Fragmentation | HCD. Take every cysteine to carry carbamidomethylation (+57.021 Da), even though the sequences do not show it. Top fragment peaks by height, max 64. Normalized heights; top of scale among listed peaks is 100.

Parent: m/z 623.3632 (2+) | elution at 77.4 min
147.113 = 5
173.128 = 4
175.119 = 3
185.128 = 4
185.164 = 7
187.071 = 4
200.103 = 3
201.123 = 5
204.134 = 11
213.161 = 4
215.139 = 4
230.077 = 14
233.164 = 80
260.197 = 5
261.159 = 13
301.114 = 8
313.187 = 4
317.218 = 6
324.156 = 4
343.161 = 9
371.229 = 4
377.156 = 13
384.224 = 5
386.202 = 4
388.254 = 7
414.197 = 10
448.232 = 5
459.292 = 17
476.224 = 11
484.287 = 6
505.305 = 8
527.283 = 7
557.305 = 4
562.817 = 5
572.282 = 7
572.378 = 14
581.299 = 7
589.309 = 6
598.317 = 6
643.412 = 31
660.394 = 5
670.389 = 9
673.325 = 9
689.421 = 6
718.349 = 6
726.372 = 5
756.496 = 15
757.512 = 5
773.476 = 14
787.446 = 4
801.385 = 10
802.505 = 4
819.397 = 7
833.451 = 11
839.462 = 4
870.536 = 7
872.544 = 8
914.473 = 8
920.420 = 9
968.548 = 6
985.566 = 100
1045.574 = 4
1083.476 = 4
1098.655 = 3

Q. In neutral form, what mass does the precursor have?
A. 1244.712 Da. Working: subtract the proton mass 1.00728 from the m/z, then multiply by 2.

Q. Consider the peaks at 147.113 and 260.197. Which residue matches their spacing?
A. The step is 113.084; leucine or isoleucine (L/I) has residue mass 113.084 and matches it.

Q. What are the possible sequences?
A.
#1 FIN[Deamidated]NIALAQIK [0.95]
#2 FINN[Deamidated]IALAQIK [0.05]

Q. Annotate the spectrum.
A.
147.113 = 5 y_1
173.128 = 4 ?
175.119 = 3 ?
185.128 = 4 internal-IA
185.164 = 7 ?
187.071 = 4 ?
200.103 = 3 internal-AQ
201.123 = 5 ?
204.134 = 11 ?
213.161 = 4 ?
215.139 = 4 ?
230.077 = 14 internal-N[Deamidated]N
233.164 = 80 a_2
260.197 = 5 y_2
261.159 = 13 b_2
301.114 = 8 ?
313.187 = 4 internal-LAQ
317.218 = 6 ?
324.156 = 4 ?
343.161 = 9 internal-IN[Deamidated]N
371.229 = 4 y_3-NH3
377.156 = 13 ?
384.224 = 5 internal-ALAQ
386.202 = 4 ?
388.254 = 7 y_3
414.197 = 10 internal-N[Deamidated]NIA
448.232 = 5 ?
459.292 = 17 y_4
476.224 = 11 ?
484.287 = 6 ?
505.305 = 8 ?
527.283 = 7 ?
557.305 = 4 ?
562.817 = 5 ?
572.282 = 7 ?
572.378 = 14 y_5
581.299 = 7 ?
589.309 = 6 ?
598.317 = 6 ?
643.412 = 31 y_6
660.394 = 5 ?
670.389 = 9 ?
673.325 = 9 ?
689.421 = 6 ?
718.349 = 6 ?
726.372 = 5 ?
756.496 = 15 y_7
757.512 = 5 ?
773.476 = 14 ?
787.446 = 4 ?
801.385 = 10 ?
802.505 = 4 ?
819.397 = 7 ?
833.451 = 11 ?
839.462 = 4 ?
870.536 = 7 y_8
872.544 = 8 ?
914.473 = 8 ?
920.420 = 9 ?
968.548 = 6 y_9-NH3
985.566 = 100 y_9
1045.574 = 4 ?
1083.476 = 4 ?
1098.655 = 3 y_10